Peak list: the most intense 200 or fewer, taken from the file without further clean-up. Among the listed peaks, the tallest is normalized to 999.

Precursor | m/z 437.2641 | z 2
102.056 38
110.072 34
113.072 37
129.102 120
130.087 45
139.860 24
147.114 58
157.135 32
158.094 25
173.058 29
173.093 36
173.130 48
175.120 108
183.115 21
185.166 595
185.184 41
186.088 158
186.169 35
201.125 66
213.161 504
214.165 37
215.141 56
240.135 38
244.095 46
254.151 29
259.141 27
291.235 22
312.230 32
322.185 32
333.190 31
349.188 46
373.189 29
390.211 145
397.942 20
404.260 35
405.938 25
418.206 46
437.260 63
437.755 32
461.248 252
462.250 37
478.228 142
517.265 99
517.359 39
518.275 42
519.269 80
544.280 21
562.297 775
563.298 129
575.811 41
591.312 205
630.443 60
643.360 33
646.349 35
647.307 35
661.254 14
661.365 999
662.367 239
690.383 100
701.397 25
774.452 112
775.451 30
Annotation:
* 158.094 = y1-NH3
* 173.093 = int. TA
* 173.130 = int. VT-CO
* 175.120 = y1
* 183.115 = int. VT-H2O
* 185.166 = a2
* 186.088 = int. AGG
* 186.169 = a2 isotope
* 201.125 = int. VT
* 213.161 = b2
* 214.165 = b2 isotope
* 259.141 = y2-NH3
* 312.230 = b3
* 322.185 = y7-H2O++
* 333.190 = y3
* 373.189 = y4-NH3
* 390.211 = y4
* 437.260 = prec++
* 461.248 = y5
* 462.250 = y5 isotope
* 562.297 = y6
* 563.298 = y6 isotope
* 643.360 = y7-H2O
* 661.365 = y7
* 662.367 = y7 isotope
* 774.452 = y8
* 775.451 = y8 isotope
Ranking:
1) VLVTAGGTR, probability 99%
Molecular formula: C37H68N12O12
Calculated monoisotopic mass: 872.5080 Da
Bonds covered: 7 of 8
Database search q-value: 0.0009
Source protein: Coenzyme A biosynthesis bifunctional protein CoaBC (coaBC, A0A1M6BQP6)
Measured neutral mass: 872.514 Da

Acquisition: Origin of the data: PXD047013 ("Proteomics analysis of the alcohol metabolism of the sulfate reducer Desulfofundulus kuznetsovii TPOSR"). Organism of origin: Desulfofundulus sp. TPOSR. Sample conditions: strain: TPOSR (DSM 110707); genome: GCF_011393055.1; material: cells; treatment: lactate (20 mM) as electron donor; time: mid-exponential phase. For digestion, trypsin was used. Spectra were acquired by HCD fragmentation; the instrument was Orbitrap Exploris 480.